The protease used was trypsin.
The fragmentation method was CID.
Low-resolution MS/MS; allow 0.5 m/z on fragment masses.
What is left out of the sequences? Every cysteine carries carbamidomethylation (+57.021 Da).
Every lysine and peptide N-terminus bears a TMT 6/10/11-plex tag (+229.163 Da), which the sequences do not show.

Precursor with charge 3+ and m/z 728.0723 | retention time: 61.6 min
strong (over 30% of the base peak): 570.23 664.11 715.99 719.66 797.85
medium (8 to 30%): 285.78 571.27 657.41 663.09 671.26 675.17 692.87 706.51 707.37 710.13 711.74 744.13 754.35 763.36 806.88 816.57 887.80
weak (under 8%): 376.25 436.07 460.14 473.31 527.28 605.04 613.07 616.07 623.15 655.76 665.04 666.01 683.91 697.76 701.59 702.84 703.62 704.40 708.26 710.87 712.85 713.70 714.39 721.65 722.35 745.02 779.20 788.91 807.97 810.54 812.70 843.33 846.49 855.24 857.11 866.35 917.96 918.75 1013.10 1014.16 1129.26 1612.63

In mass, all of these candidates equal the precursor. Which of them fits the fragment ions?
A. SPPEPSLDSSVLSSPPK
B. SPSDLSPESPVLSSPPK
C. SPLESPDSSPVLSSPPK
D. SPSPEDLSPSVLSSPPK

B, which is SPSDLSPESPVLSSPPK. A count of matched b and y ions gives 9 for A, 13 for B, 11 for C and 10 for D.

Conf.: very strong, 99%
Fragment assignments:
285.78: y3^2
376.25: y1
527.28: y8^2
570.23: y3
571.27: y3 13C
657.41: y4
663.09: b11^2
675.17: y11-H2O^2 or y11-NH3^2
683.91: y11^2
710.87: b12-H2O^2
719.66: b12^2
744.13: y5
745.02: y5 13C
754.35: b13-H2O^2
763.36: b13^2
797.85: b14-H2O^2
806.88: b14^2
816.57: b6
846.49: b15-H2O^2
1612.63: b14